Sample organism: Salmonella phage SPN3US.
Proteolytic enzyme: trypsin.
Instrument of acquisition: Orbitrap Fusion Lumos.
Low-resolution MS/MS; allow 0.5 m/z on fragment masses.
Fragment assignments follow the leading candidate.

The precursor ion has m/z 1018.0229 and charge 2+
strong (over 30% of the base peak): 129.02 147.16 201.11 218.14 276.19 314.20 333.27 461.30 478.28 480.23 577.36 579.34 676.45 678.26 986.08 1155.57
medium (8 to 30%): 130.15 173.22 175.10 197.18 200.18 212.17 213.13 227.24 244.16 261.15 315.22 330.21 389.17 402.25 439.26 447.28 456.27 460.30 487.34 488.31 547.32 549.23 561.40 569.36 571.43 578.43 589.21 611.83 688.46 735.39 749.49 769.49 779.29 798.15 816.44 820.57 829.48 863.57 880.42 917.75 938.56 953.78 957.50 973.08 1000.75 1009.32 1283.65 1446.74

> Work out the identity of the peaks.
147.16 (y1), 218.14 (y2), 333.27 (y3), 480.23 (y4), 579.34 (y5), 678.26 (y6), 749.49 (y7), 820.57 (y8), 957.50 (y9), 1155.57 (y11), 1283.65 (y12), 1446.74 (y13), 201.11 (b2), 314.20 (b3), 461.30 (b4), 589.21 (b5), 880.42 (b7), 129.02 (y1-H2O), 200.18 (y2-H2O), 571.43 (b5-H2O), 735.39 (b6-NH3), 173.22 (a2), 561.40 (a5 or y5-H2O), 1009.32 (prec-H2O 2+)

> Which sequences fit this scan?
SLIM[+15.9949]QYQPTHAAVVFDAK, probability 99%

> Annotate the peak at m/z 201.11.
Assignment for m/z 201.11: b2, i.e. the first 2 residues (SL), charge 1+.

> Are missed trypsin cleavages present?
There are none.

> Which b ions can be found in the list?
b2, b3, b4, b5 and b7.

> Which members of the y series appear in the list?
y1, y2, y3, y4, y5, y6, y7, y8, y9, y11, y12 and y13.